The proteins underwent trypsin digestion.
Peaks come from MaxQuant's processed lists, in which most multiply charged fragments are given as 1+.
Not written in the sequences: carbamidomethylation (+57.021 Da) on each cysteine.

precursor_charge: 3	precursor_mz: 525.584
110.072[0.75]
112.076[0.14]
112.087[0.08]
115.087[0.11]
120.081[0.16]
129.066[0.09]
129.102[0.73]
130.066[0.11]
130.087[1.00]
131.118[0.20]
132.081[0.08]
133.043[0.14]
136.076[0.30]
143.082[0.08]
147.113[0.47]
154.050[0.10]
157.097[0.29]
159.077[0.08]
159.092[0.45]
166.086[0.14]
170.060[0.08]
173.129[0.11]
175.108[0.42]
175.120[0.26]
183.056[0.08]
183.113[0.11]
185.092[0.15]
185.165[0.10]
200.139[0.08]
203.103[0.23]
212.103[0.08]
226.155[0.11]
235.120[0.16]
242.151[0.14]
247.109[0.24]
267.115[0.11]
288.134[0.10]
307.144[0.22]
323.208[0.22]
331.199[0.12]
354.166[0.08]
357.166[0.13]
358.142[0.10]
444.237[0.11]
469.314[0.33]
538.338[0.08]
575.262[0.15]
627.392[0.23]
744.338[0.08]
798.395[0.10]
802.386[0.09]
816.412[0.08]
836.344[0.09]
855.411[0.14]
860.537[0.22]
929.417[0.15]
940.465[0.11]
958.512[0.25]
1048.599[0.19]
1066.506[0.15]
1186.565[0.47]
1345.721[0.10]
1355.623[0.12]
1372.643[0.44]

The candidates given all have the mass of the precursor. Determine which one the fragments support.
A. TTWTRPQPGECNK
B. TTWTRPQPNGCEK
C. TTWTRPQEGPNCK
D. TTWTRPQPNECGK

Candidate C.

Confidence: 0.99
Labelled peaks: [(147.113, "y1"), (307.144, "y2"), (575.262, "y5"), (288.134, "y5++"), (929.417, "y8"), (1186.565, "y10"), (1372.643, "y11"), (203.103, "b2"), (129.102, "y1-H2O"), (130.087, "y1-NH3"), (1355.623, "y11-NH3"), (185.092, "b2-H2O"), (175.108, "a2"), (444.237, "int(WTR)"), (112.087, "imm. R-NH3"), (133.043, "imm. C(cam)"), (159.092, "imm. W")]